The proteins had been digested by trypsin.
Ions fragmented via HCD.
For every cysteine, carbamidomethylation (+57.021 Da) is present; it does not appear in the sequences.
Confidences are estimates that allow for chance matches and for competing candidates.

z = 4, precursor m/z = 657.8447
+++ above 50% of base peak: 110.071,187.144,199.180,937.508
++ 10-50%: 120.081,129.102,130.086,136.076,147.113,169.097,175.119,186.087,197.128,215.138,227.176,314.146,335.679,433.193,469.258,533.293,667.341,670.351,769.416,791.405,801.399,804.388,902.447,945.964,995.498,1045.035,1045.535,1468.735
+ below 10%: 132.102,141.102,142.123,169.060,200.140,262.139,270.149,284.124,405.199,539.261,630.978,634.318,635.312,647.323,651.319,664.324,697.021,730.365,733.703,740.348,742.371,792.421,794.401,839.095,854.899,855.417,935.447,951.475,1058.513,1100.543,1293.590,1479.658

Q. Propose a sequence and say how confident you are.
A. LLGQQVVSPVKWEQTMHSIYER (confident)

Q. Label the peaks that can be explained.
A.
175.119  y1
667.341  y5
935.447  y7
1293.590  y10
1479.658  y11
740.348  y11²⁺
902.447  y14²⁺
945.964  y15²⁺
630.978  y15³⁺
995.498  y16²⁺
1045.035  y17²⁺
697.021  y17³⁺
801.399  y20³⁺
839.095  y21³⁺
227.176  b2
1100.543  y18-NH3²⁺
199.180  a2
314.146  internal-GQQ
110.071  immonium H
136.076  immonium Y
1045.535  y17²⁺ isotope

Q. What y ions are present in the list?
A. y1, y5, y7, y10, y11, y14, y15, y16, y17, y20 and y21.

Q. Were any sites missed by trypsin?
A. Yes, 1: after K11.

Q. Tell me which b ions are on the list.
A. b2.

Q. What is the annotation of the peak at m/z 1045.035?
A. Peak m/z 1045.035 -> y17²⁺: the last 17 residues (VVSPVKWEQTMHSIYER), charge 2+.